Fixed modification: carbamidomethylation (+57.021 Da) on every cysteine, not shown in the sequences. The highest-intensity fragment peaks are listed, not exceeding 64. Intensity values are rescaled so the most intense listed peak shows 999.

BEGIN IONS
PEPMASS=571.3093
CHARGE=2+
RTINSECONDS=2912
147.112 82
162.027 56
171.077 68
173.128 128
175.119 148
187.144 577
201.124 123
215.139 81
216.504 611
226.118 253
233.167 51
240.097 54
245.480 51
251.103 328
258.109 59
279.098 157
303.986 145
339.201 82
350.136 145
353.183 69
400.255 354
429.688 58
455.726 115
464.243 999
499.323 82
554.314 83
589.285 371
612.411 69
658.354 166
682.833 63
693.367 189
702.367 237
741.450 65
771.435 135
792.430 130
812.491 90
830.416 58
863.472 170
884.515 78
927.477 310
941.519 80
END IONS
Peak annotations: y1+ 147.11 | a2+ 187.14 | b2+ 215.14 | int. LPQ 339.20 | y8-NH3++ 455.73 | y8++ 464.24 | y5+ 589.29 | y6+ 702.37 | y8+ 927.48
ID: TLPQLPSEEK
Assignment confidence: very high
Other possibilities: none found
Modified residues: none; Calculated mass: 1140.6027 Da; Mass error: +1.2 ppm; Backbone bonds with an ion: 4 of 9; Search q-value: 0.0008; Protein match: Centrosomal protein of 170 kDa (CEP170, A0A3Q1MBV9); Protein positions: 706-715; Organism: Bos taurus
Probably co-isolated: VTEAEIVPVGK (2+), giving b2+ 201.12 | y4+ 400.26 | y5+ 499.32 | y6+ 612.41 | y7+ 741.45 | y8+ 812.49

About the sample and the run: Sample source (organism): Bos taurus. Recorded for this sample: material: hypothalamic arcuate nucleus. The protein sample was treated with trypsin for digestion. Tandem mass spectra were obtained on Q Exactive HF by means of HCD fragmentation.